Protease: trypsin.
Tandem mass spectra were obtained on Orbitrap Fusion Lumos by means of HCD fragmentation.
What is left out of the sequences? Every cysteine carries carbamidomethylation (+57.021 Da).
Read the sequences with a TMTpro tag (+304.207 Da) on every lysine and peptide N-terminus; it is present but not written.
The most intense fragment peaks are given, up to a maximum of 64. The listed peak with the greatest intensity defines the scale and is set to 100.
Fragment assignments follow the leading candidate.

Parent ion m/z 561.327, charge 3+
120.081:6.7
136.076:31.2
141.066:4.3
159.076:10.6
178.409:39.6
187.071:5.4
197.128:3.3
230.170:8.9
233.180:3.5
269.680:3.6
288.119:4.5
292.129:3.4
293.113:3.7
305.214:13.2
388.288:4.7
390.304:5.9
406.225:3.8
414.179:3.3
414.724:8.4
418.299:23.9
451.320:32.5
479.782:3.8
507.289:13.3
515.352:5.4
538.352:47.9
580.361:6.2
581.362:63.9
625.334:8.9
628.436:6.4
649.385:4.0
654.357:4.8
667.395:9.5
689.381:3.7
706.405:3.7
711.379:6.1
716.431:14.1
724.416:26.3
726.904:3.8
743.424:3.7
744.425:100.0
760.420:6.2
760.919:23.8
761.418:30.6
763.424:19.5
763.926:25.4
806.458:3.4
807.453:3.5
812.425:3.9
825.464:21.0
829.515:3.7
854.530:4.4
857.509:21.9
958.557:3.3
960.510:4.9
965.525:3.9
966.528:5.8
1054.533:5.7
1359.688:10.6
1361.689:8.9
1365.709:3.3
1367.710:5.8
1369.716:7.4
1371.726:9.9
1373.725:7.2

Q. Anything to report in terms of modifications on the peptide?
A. The answer is no.

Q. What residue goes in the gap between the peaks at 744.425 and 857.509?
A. The gap amounts to 113.084; the matching residue is leucine or isoleucine (L/I) at residue mass 113.084.

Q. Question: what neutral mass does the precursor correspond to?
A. 1680.959 Da, calculated as (m/z − 1.00728) × 3.

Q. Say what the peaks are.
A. y1 +K (451.320), y2 +S (538.352), y2^2+ (269.680), y3 +E (667.395), y4 +G (724.416), y5 +T (825.464), b1 +I (418.299), b2 +Y (581.362), b3 +Y (744.425), b4 +I (857.509), b5 +T (958.557), y3-H2O (649.385), y4-H2O (706.405), y5-H2O (807.453), a1 (390.304), a3 (716.431), a4 (829.515), internal TG-H2O (141.066), internal TG (159.076), internal GE (187.071), internal TGE (288.119), immonium Y (136.076), tag ion (305.214)

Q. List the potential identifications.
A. IYYITGESK [99%]